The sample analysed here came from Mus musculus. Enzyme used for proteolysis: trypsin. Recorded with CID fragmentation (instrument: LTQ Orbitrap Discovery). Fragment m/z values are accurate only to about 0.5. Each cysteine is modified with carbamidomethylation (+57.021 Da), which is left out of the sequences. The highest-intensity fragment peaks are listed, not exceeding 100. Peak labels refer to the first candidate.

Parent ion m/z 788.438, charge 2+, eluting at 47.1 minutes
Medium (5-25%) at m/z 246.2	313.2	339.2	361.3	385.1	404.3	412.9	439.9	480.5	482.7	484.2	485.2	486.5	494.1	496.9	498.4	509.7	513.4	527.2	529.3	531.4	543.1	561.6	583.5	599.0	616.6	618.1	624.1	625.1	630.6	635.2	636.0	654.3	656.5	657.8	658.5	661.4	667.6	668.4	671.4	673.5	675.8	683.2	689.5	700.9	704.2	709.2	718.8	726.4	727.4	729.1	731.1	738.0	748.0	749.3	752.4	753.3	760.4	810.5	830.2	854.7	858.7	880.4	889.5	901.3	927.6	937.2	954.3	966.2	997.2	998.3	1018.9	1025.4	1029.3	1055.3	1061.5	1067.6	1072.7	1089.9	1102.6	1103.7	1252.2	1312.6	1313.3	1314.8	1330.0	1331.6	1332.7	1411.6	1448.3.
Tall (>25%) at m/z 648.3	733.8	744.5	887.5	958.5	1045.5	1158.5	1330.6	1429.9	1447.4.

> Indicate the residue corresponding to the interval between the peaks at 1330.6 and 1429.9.
The residue mass of valine (V) is 99.1, which matches the gap of 99.3.

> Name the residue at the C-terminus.
Lysine [K].

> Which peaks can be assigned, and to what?
246.2	y2
313.2	b3-H2O
361.3	y3
513.4	b5-H2O
531.4	b5
689.5	b7
887.5	y8
901.3	b9
958.5	y9
1045.5	y10
1102.6	b11
1103.7	b11 iso1
1158.5	y11
1312.6	b13-H2O
1330.6	b13
1331.6	b13 iso1
1332.7	y13
1429.9	b14
1447.4	y14
1448.3	y14 iso1

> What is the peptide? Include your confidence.
KDSSLSAVLNSIDVK
Probability: 99%
Other possibilities: none in contention

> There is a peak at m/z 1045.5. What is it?
The m/z 1045.5 peak is y10, meaning the last 10 residues (SAVLNSIDVK), charge 1+.

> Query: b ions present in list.
b5, b7, b9, b11, b13 and b14.

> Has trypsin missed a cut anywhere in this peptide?
Yes, 1; the enzyme did not cut after K1.

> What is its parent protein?
Ryanodine receptor 2 (Ryr2, E9Q401), residues 4689 to 4703.